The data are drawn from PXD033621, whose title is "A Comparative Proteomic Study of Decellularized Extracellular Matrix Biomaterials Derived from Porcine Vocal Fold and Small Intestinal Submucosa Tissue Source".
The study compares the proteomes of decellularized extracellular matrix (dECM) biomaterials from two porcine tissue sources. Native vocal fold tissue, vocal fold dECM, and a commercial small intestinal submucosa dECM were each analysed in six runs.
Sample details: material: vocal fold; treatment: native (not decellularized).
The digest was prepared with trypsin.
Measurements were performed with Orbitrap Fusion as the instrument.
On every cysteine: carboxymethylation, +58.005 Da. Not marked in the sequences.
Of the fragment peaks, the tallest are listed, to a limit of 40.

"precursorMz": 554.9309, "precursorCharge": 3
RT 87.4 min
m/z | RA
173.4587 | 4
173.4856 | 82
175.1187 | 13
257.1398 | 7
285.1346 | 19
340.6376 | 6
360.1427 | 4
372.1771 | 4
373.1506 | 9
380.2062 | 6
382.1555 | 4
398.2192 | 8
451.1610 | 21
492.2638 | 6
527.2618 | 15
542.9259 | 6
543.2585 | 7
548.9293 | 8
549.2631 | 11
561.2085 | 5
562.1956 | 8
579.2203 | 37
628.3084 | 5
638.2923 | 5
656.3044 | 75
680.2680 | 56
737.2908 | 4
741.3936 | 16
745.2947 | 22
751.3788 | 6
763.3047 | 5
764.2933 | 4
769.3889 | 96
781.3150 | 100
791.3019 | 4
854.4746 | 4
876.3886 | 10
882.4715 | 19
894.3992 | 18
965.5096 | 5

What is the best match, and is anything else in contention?
1. HFLEELLTTQCDR | near certain

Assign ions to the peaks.
175.1187 [y1]; 451.1610 [y3]; 579.2203 [y4]; 680.2680 [y5]; 340.6376 [y5(2+)]; 781.3150 [y6]; 894.3992 [y7]; 285.1346 [b2]; 398.2192 [b3]; 527.2618 [b4]; 656.3044 [b5]; 769.3889 [b6]; 882.4715 [b7]; 492.2638 [b8(2+)]; 561.2085 [y4-H2O]; 562.1956 [y4-NH3]; 763.3047 [y6-H2O]; 764.2933 [y6-NH3]; 382.1555 [y6-H2O(2+)]; 876.3886 [y7-H2O]; 380.2062 [b3-H2O]; 638.2923 [b5-H2O]; 751.3788 [b6-H2O]; 965.5096 [b8-H2O]; 257.1398 [a2]; 628.3084 [a5]; 741.3936 [a6]; 854.4746 [a7]; 548.9293 [p-H2O(3+)]; 372.1771 [internal LEE]; 549.2631 [p-H2O(3+) isotope]